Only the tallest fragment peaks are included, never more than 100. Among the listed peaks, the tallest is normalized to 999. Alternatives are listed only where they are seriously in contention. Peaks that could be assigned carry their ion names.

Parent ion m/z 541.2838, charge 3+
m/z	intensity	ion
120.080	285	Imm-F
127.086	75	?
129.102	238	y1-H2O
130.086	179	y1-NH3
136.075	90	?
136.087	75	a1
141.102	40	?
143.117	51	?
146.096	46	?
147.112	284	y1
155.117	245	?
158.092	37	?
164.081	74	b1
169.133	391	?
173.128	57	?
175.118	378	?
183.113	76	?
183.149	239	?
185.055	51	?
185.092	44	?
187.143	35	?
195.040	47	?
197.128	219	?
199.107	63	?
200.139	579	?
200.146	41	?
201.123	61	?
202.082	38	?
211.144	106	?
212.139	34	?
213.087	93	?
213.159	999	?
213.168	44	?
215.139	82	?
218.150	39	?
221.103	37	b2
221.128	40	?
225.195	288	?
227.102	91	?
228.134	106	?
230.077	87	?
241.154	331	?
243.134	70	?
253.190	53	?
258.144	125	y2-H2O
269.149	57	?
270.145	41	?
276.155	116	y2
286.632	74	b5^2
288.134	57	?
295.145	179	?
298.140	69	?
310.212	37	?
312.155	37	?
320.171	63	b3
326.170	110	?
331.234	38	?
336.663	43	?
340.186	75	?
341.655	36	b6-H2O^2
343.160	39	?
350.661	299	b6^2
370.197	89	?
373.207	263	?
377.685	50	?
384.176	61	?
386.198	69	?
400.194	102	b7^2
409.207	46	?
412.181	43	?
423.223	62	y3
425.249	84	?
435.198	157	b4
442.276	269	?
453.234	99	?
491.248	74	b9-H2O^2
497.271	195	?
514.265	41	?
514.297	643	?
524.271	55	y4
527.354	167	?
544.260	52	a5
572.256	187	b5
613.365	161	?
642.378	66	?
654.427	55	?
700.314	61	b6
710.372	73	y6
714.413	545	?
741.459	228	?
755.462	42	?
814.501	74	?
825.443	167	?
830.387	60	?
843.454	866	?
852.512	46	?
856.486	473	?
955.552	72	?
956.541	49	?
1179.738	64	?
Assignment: (+26)-HGVDHQVISVTFEK
Confidence: 0.90
Modified residues: an acetaldehyde adduct on the N-terminus | Monoisotopic mass: 1620.8260 Da | Precursor mass error: +2.2 ppm | Matched intensity: 19% | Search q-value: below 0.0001 | Protein match: Spliceosome associated factor 3, U4/U6 recycling protein (SART3, Q15020) | Protein positions: 392-405 | Precursor neutral mass: 1620.830 Da | Stretches of unproven order: S9-V10

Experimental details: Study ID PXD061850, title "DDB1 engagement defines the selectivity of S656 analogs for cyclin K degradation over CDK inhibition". Sample: Homo sapiens. Sample conditions: strain: OCI-AML5; material: cells. Digestion: trypsin. Recorded with HCD fragmentation (instrument: Q Exactive HF).